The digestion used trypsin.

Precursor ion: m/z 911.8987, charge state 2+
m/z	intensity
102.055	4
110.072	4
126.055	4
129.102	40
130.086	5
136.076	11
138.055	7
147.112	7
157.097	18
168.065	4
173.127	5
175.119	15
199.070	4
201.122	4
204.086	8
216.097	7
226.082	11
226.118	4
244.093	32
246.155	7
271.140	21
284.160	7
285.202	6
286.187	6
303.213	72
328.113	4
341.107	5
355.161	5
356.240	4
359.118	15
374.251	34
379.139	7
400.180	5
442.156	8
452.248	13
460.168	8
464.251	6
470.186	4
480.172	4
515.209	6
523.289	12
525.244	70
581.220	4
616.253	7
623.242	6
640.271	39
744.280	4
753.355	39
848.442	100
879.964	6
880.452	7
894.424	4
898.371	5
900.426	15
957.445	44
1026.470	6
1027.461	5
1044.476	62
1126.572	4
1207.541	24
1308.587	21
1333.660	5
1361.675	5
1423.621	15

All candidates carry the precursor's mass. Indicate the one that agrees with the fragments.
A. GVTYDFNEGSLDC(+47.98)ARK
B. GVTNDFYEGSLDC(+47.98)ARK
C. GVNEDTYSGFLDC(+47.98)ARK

The peptide is GVNEDTYSGFLDC(+47.98)ARK (C).

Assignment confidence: 0.90
Interpreted peaks:
- immonium E, 102.055
- a_2, 129.102
- y_1-NH3, 130.086
- immonium Y, 136.076
- y_1, 147.112
- b_2, 157.097
- internal NE-CO, 216.097
- internal NE-H2O, 226.082
- internal NE, 244.093
- b_3, 271.140
- y_2-H2O, 285.202
- y_2-NH3, 286.187
- y_2, 303.213
- internal NED-H2O, 341.107
- y_3-H2O, 356.240
- internal NED, 359.118
- y_3, 374.251
- internal C(+47.98)AR, 379.139
- b_4, 400.180
- internal NEDT, 460.168
- b_5, 515.209
- y_4, 525.244
- b_6, 616.253
- y_5-NH3, 623.242
- y_5, 640.271
- y_6, 753.355
- y_7, 900.426
- y_8, 957.445
- y_9-H2O, 1026.470
- y_9, 1044.476
- y_10, 1207.541
- y_11, 1308.587
- y_12, 1423.621